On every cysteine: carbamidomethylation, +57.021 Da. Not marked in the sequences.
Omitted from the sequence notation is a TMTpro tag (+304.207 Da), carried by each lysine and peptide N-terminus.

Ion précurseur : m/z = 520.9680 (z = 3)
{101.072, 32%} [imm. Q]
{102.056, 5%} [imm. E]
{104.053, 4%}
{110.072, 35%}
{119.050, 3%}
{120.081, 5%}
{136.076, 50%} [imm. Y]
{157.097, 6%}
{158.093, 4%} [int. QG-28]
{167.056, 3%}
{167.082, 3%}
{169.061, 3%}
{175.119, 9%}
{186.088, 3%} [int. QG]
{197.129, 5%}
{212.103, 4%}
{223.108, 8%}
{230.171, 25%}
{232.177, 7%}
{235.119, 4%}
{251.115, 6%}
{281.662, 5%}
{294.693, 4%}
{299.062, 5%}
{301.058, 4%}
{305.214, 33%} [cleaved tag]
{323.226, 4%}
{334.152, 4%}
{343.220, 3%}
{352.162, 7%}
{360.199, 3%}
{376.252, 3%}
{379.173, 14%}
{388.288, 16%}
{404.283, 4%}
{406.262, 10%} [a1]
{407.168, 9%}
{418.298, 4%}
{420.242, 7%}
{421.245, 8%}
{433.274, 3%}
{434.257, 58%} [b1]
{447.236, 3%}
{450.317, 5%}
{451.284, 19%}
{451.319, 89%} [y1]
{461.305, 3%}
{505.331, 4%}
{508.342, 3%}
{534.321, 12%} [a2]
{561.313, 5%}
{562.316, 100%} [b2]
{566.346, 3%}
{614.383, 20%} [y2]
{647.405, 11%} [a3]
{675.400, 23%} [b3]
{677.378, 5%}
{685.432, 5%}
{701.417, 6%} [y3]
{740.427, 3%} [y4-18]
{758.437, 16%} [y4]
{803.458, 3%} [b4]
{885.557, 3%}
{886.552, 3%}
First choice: EQLQGSYK (confident)
Formula: C57[13C]14H115N13[15N]4O21
Calculated mass: 1559.8805 Da
Share of listed intensity explained: 62%
Bond coverage: 7 of 7
Observed mass: 1559.882 Da
Stretches of unproven order: none

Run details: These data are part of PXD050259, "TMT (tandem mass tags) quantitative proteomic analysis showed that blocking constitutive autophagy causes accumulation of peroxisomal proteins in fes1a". The sample was sourced from Arabidopsis thaliana. Experimental condition: material: seedlings; medium: MS solid medium. The proteins had been digested by trypsin. The measurements used Q Exactive HF as the mass spectrometer and HCD for fragmentation.